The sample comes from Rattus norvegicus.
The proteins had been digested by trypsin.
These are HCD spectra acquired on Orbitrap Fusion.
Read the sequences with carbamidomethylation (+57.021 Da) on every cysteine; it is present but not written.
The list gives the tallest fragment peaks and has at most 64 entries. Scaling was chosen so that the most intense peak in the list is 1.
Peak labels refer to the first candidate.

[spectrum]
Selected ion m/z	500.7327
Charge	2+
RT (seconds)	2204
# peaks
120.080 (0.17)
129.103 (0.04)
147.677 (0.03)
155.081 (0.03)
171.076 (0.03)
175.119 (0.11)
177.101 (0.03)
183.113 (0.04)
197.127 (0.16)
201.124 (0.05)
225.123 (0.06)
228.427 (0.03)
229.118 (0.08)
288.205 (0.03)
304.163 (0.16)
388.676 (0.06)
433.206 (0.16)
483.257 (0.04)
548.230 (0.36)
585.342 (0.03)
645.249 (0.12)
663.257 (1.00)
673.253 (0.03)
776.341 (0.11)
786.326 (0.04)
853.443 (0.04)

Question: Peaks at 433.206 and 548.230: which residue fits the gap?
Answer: The interval measures 115.024 and matches aspartate (D), residue mass 115.027.

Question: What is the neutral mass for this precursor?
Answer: It comes to 999.451 Da, via (m/z − 1.00728) × 2.

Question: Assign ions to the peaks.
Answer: y5 = 663.257, y4 = 548.230, y3 = 433.206, a2 = 197.127, y2 = 304.163, y5-H2O = 645.249, y1 = 175.119, y6 = 776.341, internal-LD = 229.118, b2 = 225.123, y6(2+) = 388.676, internal-LD-CO = 201.124

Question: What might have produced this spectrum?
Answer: (-17.03)-QLLDDEER
P(correct): 99%
Not ruled out: none close

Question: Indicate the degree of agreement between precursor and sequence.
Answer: The m/z calculates to 500.7327, so the error is -0.1 ppm.

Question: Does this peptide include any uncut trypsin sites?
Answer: None.

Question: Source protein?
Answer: Extended synaptotagmin-1 (Esyt1, Q9Z1X1), residues 99 to 106.